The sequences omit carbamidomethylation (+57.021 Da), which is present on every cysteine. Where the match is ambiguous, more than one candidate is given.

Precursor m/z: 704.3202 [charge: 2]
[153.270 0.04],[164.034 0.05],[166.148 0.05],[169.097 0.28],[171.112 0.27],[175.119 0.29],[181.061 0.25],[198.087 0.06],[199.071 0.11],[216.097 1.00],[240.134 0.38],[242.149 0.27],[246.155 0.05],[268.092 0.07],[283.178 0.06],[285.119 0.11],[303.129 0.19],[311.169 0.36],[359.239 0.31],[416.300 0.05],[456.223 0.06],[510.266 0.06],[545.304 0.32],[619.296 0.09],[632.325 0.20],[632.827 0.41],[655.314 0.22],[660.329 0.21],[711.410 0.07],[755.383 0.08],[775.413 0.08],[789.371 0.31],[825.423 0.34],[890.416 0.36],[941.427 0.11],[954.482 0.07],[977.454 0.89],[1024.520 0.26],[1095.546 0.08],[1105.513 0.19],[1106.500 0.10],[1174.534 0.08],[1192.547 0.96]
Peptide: SQSQSTEDADLAR - 0.99
Modified residues: none; Elemental formula: C54H90N18O26; Calculated monoisotopic mass: 1406.6274 Da; Precursor error: -1.1 ppm; Share of listed intensity explained: 55%; Organism: Pseudomonas aeruginosa; Order taken from the database: S1-Q2, A9-D10
Ion assignments: 175.119 y(1); 198.087 b(2)-H2O; 199.071 b(2)-NH3; 216.097 b(2); 246.155 y(2); 285.119 b(3)-H2O; 303.129 b(3); 359.239 y(3); 545.304 y(5); 660.329 y(6); 789.371 y(7); 890.416 y(8); 977.454 y(9); 1105.513 y(10); 1174.534 y(11)-H2O; 1192.547 y(11)

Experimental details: This sample is of Pseudomonas aeruginosa PAO1 origin. Protease used: trypsin. For these measurements the instrument was Q Exactive.